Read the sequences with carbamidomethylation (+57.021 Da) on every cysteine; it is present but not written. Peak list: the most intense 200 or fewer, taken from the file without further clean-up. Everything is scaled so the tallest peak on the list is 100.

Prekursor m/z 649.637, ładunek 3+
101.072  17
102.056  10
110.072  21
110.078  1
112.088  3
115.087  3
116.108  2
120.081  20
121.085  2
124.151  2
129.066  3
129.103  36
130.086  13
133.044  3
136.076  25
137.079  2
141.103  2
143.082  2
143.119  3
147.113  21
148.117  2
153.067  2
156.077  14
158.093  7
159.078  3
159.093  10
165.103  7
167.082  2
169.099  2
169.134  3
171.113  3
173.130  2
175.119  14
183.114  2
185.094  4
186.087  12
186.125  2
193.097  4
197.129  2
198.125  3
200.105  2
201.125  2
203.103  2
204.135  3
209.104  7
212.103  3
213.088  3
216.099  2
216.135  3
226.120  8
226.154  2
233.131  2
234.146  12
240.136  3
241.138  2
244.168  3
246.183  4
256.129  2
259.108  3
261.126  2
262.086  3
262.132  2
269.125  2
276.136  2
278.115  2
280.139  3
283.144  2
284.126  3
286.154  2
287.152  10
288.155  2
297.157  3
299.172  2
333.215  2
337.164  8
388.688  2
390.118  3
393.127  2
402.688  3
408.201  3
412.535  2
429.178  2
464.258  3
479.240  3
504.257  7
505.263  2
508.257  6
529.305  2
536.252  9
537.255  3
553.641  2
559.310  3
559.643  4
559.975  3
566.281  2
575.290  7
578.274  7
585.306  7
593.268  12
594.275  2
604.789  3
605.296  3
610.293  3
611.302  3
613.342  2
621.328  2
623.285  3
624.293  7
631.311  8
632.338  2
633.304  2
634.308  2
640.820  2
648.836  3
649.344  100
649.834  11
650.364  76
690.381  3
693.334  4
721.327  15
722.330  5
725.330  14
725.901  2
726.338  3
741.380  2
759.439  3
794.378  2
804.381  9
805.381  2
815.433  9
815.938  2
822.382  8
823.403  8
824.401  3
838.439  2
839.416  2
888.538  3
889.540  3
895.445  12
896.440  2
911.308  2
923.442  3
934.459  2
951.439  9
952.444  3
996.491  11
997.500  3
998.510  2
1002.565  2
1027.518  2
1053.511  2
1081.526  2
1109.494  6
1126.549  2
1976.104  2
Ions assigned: 147.113 = y1 +K; 234.146 = y2 +S; 333.215 = y3 +V; 464.258 = y4 +M; 624.293 = y5 +C; 725.330 = y6 +T; 895.445 = y8 +GL; 996.491 = y9 +T; 286.154 = b2 +RE; 536.252 = b4 +SY; 593.268 = b5 +G; 721.327 = b6 +Q; 822.382 = b7 +T; 951.439 = b8 +E; 1109.494 = b10 +TG; 129.103 = y1-H2O; 130.086 = y1-NH3; 216.135 = y2-H2O; 604.789 = y11-H2O^2+; 269.125 = b2-NH3; 804.381 = b7-H2O; 402.688 = b7-H2O^2+; 508.257 = a4; 693.334 = a6; 393.127 = TCM internal; 101.072 = immonium Q; 102.056 = immonium E; 112.088 = immonium R-NH3; 133.044 = immonium C(cam); 136.076 = immonium Y; 137.079 = immonium Y M+1; 148.117 = y1 M+1; 537.255 = b4 M+1; 594.275 = b5 M+1; 605.296 = y11-H2O^2+ M+1; 722.330 = b6 M+1; 726.338 = y6 M+1; 805.381 = b7-H2O M+1; 952.444 = b8 M+1; 997.500 = y9 M+1; 998.510 = y9 M+2
Proposed sequence: RESYGQTETGLTCMVSK, confident, 99%
PTMs: only the fixed ones | Molecular formula: C79H131N23O30S2 | Calculated mass: 1945.8874 Da | Matched intensity: 34% | Bond coverage: 14 of 16 | From protein: Acyl-coenzyme A synthetase ACSM2A, mitochondrial (ACSM2A, Q08AH3) | Position in protein: 358-374 | Species: Homo sapiens | Observed mass: 1945.889 Da | Order not fixed by the main ion series: R1-E2, S3-Y4

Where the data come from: Derived from Homo sapiens. Sample conditions: material: liver tissue; method: LC-MS/MS, Q Exactive HF. Peptide fragmentation: HCD.